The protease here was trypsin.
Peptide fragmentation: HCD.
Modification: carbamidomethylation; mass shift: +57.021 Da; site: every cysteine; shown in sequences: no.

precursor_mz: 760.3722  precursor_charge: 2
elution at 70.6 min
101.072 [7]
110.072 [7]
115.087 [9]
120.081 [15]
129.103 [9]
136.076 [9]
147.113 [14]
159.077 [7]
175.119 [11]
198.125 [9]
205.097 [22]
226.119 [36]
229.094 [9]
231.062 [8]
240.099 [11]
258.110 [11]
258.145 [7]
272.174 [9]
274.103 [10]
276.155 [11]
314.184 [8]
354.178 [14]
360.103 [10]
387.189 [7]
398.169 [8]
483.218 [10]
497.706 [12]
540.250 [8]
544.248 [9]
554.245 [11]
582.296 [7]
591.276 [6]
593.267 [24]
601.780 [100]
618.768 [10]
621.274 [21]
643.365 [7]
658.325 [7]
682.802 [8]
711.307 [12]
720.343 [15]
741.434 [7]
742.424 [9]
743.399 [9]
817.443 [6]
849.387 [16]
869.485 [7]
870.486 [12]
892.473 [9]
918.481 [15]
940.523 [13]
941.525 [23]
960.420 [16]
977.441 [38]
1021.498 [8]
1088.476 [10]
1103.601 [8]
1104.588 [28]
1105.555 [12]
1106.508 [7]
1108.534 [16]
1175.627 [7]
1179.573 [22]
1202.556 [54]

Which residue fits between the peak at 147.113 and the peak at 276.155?
Gap: 129.042 | Match: glutamate (E) | Residue mass: 129.043

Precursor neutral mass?
M = (m/z − 1.00728) × 2 = 1518.730 Da.

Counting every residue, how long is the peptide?
13 amino acid residues.

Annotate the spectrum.
147.113 y1, 276.155 y2, 621.274 y5, 720.343 y6, 849.387 y7, 977.441 y8, 1202.556 y10, 601.780 y10^2, 658.325 y11^2, 205.097 b2, 129.103 y1-H2O, 258.145 y2-H2O, 387.189 y3-H2O, 960.420 y8-NH3, 1088.476 y9-NH3, 544.248 y9-H2O^2, 593.267 y10-NH3^2, 198.125 int PQ-CO, 226.119 int PQ, 240.099 int QE-H2O, 258.110 int QE, 354.178 int PQQ, 483.218 int PQQE, 101.072 immonium Q, 120.081 immonium F

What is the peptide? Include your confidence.
FGLPQQEVSEEEK
P(correct): 99%

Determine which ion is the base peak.
m/z 601.780 is identified as y10^2, representing the last 10 residues (PQQEVSEEEK), charge 2+.